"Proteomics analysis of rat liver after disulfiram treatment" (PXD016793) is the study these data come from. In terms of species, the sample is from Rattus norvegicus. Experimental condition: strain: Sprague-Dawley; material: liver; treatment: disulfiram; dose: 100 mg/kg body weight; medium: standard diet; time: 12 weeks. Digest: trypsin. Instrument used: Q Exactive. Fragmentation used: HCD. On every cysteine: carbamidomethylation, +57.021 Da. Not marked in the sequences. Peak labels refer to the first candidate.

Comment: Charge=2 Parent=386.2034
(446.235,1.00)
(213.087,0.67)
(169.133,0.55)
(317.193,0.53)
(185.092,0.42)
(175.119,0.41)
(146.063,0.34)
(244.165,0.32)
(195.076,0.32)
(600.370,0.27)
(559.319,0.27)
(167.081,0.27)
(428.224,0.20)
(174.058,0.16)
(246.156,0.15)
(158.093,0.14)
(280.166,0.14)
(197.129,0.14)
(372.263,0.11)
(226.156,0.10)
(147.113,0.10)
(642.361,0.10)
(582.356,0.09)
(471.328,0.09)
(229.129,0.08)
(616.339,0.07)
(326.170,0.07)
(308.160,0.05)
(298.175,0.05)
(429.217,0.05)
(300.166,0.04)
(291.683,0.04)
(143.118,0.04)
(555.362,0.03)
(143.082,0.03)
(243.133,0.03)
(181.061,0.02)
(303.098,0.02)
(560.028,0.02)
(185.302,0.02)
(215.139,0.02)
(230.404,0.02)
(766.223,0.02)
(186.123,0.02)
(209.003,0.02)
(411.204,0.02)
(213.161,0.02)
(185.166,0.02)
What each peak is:
  143.082 int. AA
  158.093 y1-NH3
  175.119 y1
  185.092 a2
  195.076 b2-H2O
  213.087 b2
  215.139 int. LE-CO
  229.129 y2-NH3
  243.133 int. LE
  246.156 y2
  280.166 y5^2+
  298.175 a3
  300.166 y3-NH3
  308.160 b3-H2O
  317.193 y3
  326.170 b3
  428.224 y4-H2O
  446.235 y4
  559.319 y5
Interpretation: DPLEAAR (0.98)
Modified residues: none
Calculated mass: 770.3923 Da
Share of listed intensity explained: 60%
From protein: Ornithine transcarbamylase, mitochondrial (Otc, P00481)
Taxon: Rattus norvegicus
Neutral mass: 770.392 Da
Specificity: one end was not made by the enzyme
Order not shown by the fragments: D1-P2